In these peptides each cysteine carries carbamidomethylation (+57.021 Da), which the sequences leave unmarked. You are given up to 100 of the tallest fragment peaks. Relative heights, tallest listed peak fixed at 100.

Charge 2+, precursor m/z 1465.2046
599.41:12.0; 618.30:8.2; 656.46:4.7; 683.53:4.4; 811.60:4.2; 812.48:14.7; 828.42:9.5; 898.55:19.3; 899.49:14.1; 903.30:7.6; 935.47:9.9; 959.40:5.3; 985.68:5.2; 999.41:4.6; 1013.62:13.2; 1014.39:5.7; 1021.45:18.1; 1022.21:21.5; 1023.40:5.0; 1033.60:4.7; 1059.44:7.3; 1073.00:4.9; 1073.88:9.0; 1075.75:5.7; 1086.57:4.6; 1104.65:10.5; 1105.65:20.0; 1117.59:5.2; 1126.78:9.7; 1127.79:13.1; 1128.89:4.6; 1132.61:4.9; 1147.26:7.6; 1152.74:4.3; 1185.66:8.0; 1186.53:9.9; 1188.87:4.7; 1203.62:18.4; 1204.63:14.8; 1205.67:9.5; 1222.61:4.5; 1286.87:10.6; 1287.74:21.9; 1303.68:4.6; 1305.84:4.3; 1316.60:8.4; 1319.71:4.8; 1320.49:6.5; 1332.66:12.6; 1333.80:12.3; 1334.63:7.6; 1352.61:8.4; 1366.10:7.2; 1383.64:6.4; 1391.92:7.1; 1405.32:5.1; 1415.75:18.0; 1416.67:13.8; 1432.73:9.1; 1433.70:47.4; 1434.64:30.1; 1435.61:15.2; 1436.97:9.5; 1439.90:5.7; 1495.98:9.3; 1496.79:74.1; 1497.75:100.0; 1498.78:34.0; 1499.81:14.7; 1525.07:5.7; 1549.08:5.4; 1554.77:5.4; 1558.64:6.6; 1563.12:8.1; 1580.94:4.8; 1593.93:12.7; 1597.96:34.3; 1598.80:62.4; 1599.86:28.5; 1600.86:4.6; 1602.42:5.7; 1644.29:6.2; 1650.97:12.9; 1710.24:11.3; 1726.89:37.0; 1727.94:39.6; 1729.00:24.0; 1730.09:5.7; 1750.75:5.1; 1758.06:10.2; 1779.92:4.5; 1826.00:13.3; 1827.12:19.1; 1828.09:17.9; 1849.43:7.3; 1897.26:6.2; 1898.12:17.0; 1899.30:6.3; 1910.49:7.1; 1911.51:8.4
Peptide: WMMDIVQEAVETPLCIDSPDPEILK
Confidence in the match: probable
Elemental formula: C129H205N29O42S3; Precursor mass error: -0.4 ppm; Explained intensity: 35%; Cleavages seen: 10 of 24; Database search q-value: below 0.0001; Protein: Methylcorrinoid:tetrahydrofolate methyltransferase (mtqA, P0DX08); Residues: 59-83; Organism: Eubacterium limosum; Observed mass: 2928.395 Da; Order taken from the database: W1-E8, P13-C15, P19-D20, P21-K25
Annotated peaks: y13 (1496.79), b12 (1433.70), y15 13C (1727.94), y15 (1726.89), y14 (1597.96), b12 13C (1434.64), y8 (898.55), b10 (1203.62), b12-H2O (1415.75), b10 13C (1204.63), y8 13C (899.49), y16 (1826.00), y9 (1013.62), b11 (1332.66), b11 13C (1333.80), y5 (599.41), b9 (1104.65), b10-NH3 (1186.53), y10 (1126.78), b10-H2O (1185.66), b8 (1033.60), b9-H2O (1086.57), y7 (811.60)

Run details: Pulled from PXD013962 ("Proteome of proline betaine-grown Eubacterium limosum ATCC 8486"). Organism: Eubacterium limosum. Sample details: strain: ATCC 8486; material: cells; medium: defined medium with 50 mM proline betaine; treatment: growth substrate proline betaine. Proteins were digested with trypsin. Mass spectrometer: Orbitrap Fusion. Expect fragment mass errors of up to 0.5 m/z.